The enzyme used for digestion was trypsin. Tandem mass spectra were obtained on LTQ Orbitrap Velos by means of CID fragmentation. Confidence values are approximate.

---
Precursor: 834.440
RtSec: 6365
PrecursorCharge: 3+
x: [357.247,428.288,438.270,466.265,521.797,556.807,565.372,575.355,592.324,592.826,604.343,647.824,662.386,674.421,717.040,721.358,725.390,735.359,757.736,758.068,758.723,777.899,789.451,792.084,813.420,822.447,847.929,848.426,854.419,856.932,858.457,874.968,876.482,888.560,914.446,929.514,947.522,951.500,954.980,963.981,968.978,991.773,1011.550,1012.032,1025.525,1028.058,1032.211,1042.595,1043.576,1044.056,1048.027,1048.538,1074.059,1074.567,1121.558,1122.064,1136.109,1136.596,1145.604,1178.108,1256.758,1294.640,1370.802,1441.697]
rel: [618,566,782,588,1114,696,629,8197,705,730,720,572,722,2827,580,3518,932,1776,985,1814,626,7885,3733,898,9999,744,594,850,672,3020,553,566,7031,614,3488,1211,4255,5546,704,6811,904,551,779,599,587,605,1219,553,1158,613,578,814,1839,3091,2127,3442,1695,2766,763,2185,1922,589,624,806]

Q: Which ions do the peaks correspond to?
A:
  521.797 y_10-H2O++
  565.372 b_6
  575.355 y_5
  604.343 y_11++
  647.824 b_13++
  674.421 y_6
  721.358 b_14++
  777.899 b_15++
  789.451 y_7
  813.420 b_16++
  847.929 b_17-H2O++
  848.426 b_17-H2O++ 13C
  856.932 b_17++
  858.457 y_8-H2O
  876.482 y_8
  914.446 b_18++
  929.514 y_9-H2O
  947.522 y_9
  954.980 b_19-H2O++
  963.981 b_19++
  968.978 y_18++
  1025.525 y_19++
  1042.595 y_10-H2O
  1043.576 y_10-NH3
  1048.027 b_21++
  1121.558 b_22++
  1122.064 b_22++ 13C
  1178.108 b_23++
  1294.640 b_13
  1441.697 b_14

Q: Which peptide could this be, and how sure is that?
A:
- GAPLLLGEGDHSFFLASDVPAFLK (confident)

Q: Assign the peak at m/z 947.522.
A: Identity of m/z 947.522: y_9 - the last 9 residues (ASDVPAFLK), charge 1+.

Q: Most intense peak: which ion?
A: The peak at m/z 813.420 is b_16++: the first 16 residues (GAPLLLGEGDHSFFLA), charge 2+.